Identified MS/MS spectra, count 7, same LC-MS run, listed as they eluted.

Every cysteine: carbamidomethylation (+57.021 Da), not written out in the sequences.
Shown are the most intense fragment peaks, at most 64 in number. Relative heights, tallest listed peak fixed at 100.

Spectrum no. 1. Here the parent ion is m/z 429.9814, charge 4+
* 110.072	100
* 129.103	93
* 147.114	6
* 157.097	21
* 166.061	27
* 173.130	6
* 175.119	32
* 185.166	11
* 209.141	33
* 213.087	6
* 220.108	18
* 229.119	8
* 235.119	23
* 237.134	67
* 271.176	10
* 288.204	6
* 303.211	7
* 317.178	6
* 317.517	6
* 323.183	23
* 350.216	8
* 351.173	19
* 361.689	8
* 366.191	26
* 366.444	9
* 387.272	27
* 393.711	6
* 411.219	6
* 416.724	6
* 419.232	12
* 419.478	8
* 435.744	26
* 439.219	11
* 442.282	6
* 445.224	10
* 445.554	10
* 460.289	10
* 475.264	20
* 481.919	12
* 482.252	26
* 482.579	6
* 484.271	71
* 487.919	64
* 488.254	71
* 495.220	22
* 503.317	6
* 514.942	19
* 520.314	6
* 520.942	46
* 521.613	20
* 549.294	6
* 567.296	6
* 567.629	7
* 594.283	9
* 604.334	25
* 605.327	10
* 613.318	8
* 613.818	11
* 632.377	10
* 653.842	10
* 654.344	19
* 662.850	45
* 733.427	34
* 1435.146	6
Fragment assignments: y1+ at 147.114, y2+ at 303.211, y5+ at 632.377, y6+ at 733.427, y7++ at 435.744, y8++ at 484.271, y8+++ at 323.183, y9+++ at 366.191, y10++ at 613.318, y11++ at 662.850, y12+++ at 487.919, y13+++ at 520.942, b1+ at 157.097, b11+++ at 439.219, y8-H2O++ at 475.264, y11-H2O++ at 653.842, y11-NH3++ at 654.344, a1+ at 129.103, internal-VH-CO at 209.141, internal-VE at 229.119, internal-PH at 235.119, internal-VH at 237.134, internal-HVEE at 495.220, immonium H at 110.072, y12+++ isotope at 488.254, y10++ isotope at 613.818
Candidates, best first:
#1 [Carbamyl]-LVHVEEPHTETVRK (0.99)
PTMs: carbamylation on the N-terminus
Precursor neutral mass: 1715.896 Da

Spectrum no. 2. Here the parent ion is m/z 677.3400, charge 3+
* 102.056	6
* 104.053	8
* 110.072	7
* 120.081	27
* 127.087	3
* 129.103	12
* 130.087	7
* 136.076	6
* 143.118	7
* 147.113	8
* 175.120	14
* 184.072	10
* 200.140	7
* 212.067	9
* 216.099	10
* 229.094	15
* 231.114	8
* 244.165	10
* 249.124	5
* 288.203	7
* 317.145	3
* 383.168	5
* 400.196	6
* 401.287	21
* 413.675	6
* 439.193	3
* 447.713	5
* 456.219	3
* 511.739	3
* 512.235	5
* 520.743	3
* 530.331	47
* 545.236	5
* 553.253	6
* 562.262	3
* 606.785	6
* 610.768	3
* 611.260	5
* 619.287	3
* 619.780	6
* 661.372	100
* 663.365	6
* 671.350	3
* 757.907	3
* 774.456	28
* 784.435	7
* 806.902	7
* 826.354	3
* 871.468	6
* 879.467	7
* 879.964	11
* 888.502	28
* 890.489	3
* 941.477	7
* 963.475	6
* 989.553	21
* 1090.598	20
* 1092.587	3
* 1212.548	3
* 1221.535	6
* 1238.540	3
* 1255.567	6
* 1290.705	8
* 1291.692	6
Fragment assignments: y1+ at 175.120, y2+ at 288.203, y3+ at 401.287, y4+ at 530.331, y5+ at 661.372, y6+ at 774.456, y7+ at 888.502, y8+ at 989.553, y9+ at 1090.598, y11+ at 1290.705, y13++ at 757.907, y15++ at 879.467, b3+ at 400.196, b7+ at 826.354, b7++ at 413.675, b9++ at 520.743, b11+ at 1255.567, y7-NH3+ at 871.468, y14-NH3++ at 806.902, b3-NH3+ at 383.168, b9-H2O++ at 511.739, b9-NH3++ at 512.235, b10-H2O++ at 562.262, b11-NH3+ at 1238.540, b11-H2O++ at 619.287, b11-NH3++ at 619.780, internal-TN at 216.099, internal-TTN at 317.145, immonium E at 102.056, immonium M at 104.053, immonium H at 110.072, y15++ isotope at 879.964
Candidates, best first:
#1 [Carbamyl]-NNKDSHSLTTNIMEILR with an M+1 precursor (0.90)
PTMs: carbamylation on the N-terminus
Precursor neutral mass: 2028.998 Da (M+1 peak)

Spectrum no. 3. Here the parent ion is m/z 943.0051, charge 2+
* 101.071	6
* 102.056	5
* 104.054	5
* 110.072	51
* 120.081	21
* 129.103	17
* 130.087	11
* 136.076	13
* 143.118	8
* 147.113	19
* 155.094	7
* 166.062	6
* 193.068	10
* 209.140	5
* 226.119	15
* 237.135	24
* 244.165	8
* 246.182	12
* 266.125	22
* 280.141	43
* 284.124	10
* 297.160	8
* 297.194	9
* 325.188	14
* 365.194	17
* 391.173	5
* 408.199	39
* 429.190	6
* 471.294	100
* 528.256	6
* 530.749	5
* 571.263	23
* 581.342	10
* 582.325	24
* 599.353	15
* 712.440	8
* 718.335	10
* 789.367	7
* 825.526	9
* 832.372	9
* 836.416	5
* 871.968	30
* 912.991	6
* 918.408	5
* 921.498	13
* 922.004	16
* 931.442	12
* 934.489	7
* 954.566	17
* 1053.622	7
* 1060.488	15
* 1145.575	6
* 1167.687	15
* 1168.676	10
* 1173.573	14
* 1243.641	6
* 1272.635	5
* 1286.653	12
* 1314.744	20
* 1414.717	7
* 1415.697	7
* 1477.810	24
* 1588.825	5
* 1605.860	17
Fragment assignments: y1+ at 147.113, y2+ at 246.182, y5+ at 471.294, y6+ at 599.353, y7+ at 712.440, y8+ at 825.526, y9+ at 954.566, y10+ at 1053.622, y11+ at 1167.687, y12+ at 1314.744, y13+ at 1477.810, y14+ at 1605.860, y15++ at 871.968, b2+ at 280.141, b3+ at 408.199, b4+ at 571.263, b5+ at 718.335, b6+ at 832.372, b7+ at 931.442, b8+ at 1060.488, b8++ at 530.749, b9+ at 1173.573, b10+ at 1286.653, b11+ at 1414.717, y1-H2O+ at 129.103, y1-NH3+ at 130.087, y6-NH3+ at 582.325, y14-NH3+ at 1588.825, b3-NH3+ at 391.173, a9+ at 1145.575, prec-NH3++ at 934.489, internal-QP at 226.119, internal-HQ at 266.125, internal-PGAV at 325.188, internal-HQY at 429.190, immonium Q at 101.071, immonium E at 102.056, immonium H at 110.072, immonium F at 120.081, immonium Y at 136.076
Candidates, best first:
#1 [Carbamyl]-VHQYFNVELIQPGAVK (0.99)
PTMs: carbamylation on the N-terminus
Precursor neutral mass: 1883.996 Da

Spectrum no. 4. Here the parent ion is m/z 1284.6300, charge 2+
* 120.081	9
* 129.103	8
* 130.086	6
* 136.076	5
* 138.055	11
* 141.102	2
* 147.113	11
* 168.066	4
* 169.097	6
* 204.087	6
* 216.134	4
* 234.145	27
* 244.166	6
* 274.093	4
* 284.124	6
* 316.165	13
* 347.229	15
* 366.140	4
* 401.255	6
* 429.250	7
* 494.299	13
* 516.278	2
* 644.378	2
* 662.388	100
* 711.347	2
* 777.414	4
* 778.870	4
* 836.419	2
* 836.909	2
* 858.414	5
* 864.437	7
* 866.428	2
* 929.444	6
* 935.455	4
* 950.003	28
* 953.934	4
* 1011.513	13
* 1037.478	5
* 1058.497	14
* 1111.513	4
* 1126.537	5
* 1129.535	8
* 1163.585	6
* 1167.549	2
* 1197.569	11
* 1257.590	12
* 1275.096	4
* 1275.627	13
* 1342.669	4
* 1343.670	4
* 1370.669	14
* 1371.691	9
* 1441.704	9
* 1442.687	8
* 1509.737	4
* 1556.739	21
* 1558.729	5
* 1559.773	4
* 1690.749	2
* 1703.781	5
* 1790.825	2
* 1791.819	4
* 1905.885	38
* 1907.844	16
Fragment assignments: y1+ at 147.113, y2+ at 234.145, y3+ at 347.229, y4+ at 494.299, y6+ at 662.388, y7+ at 777.414, y8+ at 864.437, y9+ at 1011.513, y10+ at 1126.537, y11+ at 1197.569, y14+ at 1509.737, b5+ at 711.347, b6+ at 858.414, b7+ at 929.444, b8+ at 1058.497, b9+ at 1129.535, b10+ at 1257.590, b11+ at 1370.669, b12+ at 1441.704, b13+ at 1556.739, b13++ at 778.870, b14+ at 1703.781, b15+ at 1790.825, b16+ at 1905.885, b18++ at 1037.478, b20++ at 1167.549, y1-H2O+ at 129.103, y1-NH3+ at 130.086, y2-H2O+ at 216.134, y6-H2O+ at 644.378, b9-H2O+ at 1111.513, a11+ at 1342.669, prec-H2O++ at 1275.096, prec-NH3++ at 1275.627, internal-PA-CO at 141.102, internal-PA at 169.097, internal-DPA at 284.124, internal-PAF at 316.165, internal-PAFI at 429.250, internal-PAFIS at 516.278, immonium F at 120.081, immonium Y at 136.076, a11+ isotope at 1343.670, b15+ isotope at 1791.819
Candidates, best first:
#1 VREYYFAEAQIADFSDPAFISK with an M+1 precursor (0.90)
PTMs: none
Precursor neutral mass: 2567.245 Da (M+1 peak)

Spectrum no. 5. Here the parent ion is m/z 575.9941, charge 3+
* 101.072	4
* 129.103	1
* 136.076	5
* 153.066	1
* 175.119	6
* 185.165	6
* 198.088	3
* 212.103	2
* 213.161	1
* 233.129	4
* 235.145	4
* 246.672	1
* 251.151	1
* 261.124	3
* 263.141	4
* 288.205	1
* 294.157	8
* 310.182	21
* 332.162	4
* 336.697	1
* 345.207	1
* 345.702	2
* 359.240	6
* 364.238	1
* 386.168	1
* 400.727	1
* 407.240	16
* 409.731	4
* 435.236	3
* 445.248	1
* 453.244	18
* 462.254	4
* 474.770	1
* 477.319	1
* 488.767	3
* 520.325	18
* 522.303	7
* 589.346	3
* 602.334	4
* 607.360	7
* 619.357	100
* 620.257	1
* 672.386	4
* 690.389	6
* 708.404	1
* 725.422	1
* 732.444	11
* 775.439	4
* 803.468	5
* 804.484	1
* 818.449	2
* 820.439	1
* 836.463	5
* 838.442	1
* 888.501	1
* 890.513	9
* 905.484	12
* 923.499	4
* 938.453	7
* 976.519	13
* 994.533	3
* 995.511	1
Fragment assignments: y1+ at 175.119, y2+ at 288.205, y3+ at 359.240, y4+ at 522.303, y5+ at 619.357, y5++ at 310.182, y6+ at 732.444, y7+ at 803.468, y8+ at 890.513, b2+ at 294.157, b3+ at 407.240, b4+ at 520.325, b5+ at 607.360, b6+ at 708.404, b7+ at 836.463, b8+ at 923.499, b8++ at 462.254, b9+ at 994.533, y5-NH3+ at 602.334, b5-H2O+ at 589.346, b6-H2O+ at 690.389, b6-H2O++ at 345.702, b7-H2O+ at 818.449, b7-H2O++ at 409.731, b8-H2O+ at 905.484, b8-H2O++ at 453.244, b9-H2O+ at 976.519, b9-H2O++ at 488.767, a1+ at 129.103, internal-PY-CO at 233.129, internal-HL at 251.151, internal-PY at 261.124, internal-PYA at 332.162, internal-HLI at 364.238, internal-AIPY at 445.248, immonium Q at 101.072, immonium Y at 136.076
Candidates, best first:
#1 [Carbamyl]-IHLISTQSAIPYALR (0.99)
PTMs: carbamylation on the N-terminus
Precursor neutral mass: 1724.960 Da

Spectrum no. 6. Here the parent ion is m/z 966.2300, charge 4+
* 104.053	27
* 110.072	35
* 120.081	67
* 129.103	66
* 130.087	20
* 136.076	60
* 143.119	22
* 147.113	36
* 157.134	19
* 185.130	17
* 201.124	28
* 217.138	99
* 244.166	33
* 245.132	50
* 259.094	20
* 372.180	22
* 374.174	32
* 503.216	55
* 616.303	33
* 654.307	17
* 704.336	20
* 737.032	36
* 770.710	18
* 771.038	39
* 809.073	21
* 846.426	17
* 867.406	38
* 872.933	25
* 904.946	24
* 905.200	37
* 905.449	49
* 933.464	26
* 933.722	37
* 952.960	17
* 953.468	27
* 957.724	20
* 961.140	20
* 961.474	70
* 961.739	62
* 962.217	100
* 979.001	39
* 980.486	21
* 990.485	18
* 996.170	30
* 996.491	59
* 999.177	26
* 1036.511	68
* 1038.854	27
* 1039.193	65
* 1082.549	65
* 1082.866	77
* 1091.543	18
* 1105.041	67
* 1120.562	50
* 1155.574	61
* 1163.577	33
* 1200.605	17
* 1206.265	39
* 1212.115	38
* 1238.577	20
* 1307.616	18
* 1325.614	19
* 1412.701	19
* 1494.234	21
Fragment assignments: y1+ at 147.113, y6+ at 704.336, y7+ at 867.406, y8+ at 980.486, y16++ at 979.001, y17++ at 1036.511, y18++ at 1105.041, y18+++ at 737.032, y19++ at 1155.574, y19+++ at 770.710, y20++ at 1212.115, y25+++ at 996.170, y26+++ at 1038.854, y27+++ at 1082.549, y30+++ at 1206.265, y30++++ at 904.946, b2+ at 245.132, b3+ at 374.174, b4+ at 503.216, b5+ at 616.303, b10+ at 1238.577, b11+ at 1325.614, b16++ at 952.960, b17++ at 996.491, b24+++ at 961.140, y1-H2O+ at 129.103, y1-NH3+ at 130.087, b11-H2O+ at 1307.616, b11-H2O++ at 654.307, a2+ at 217.138, prec-H2O++++ at 961.474, prec-NH3++++ at 961.739, internal-SI at 201.124, internal-EE at 259.094, internal-LEE at 372.180, immonium M at 104.053, immonium H at 110.072, immonium Y at 136.076, y19+++ isotope at 771.038, y30++++ isotope at 905.200, y30++++ 2nd isotope at 905.449, b16++ isotope at 953.468, y26+++ isotope at 1039.193
Candidates, best first:
#1 MLEEIMKYEASILTHDSSIRYLQEIYNSNNQK with an M+1 precursor (0.90)
PTMs: none
Precursor neutral mass: 3860.891 Da (M+1 peak)

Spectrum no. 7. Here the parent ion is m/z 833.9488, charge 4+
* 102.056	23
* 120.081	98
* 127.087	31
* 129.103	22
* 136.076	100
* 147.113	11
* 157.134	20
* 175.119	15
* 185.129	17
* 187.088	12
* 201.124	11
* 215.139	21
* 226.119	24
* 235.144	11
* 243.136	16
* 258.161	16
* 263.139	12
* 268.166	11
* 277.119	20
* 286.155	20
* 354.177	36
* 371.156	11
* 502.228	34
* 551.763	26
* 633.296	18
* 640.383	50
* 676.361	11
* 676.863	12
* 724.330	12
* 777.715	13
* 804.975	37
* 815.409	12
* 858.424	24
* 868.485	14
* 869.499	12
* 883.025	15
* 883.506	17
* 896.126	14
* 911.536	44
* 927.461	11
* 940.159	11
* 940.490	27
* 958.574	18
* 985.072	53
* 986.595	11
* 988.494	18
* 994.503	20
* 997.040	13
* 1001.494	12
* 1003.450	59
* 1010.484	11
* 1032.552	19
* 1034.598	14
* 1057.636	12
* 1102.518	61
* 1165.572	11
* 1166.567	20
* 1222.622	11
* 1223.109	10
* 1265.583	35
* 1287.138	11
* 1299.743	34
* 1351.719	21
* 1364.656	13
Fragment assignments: y1+ at 147.113, y9+ at 958.574, y10+ at 1057.636, y12+ at 1299.743, y15++ at 804.975, y17++ at 883.025, y18++ at 911.536, y19++ at 985.072, y20++ at 1034.598, b8+ at 1003.450, b8++ at 502.228, b9+ at 1102.518, b9++ at 551.763, b10+ at 1265.583, b10++ at 633.296, b11+ at 1364.656, y1-H2O+ at 129.103, internal-AL-CO at 157.134, internal-AL at 185.129, internal-VY-CO at 235.144, internal-VY at 263.139, internal-GPL at 268.166, immonium E at 102.056, immonium F at 120.081, immonium Y at 136.076
Candidates, best first:
#1 NPREDYLDVYVFGVGPLVNQVNINALASKK (0.90)
PTMs: none
Precursor neutral mass: 3331.766 Da

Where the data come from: Derived from Homo sapiens. Digestion enzyme: trypsin. Ion dissociation was performed by HCD.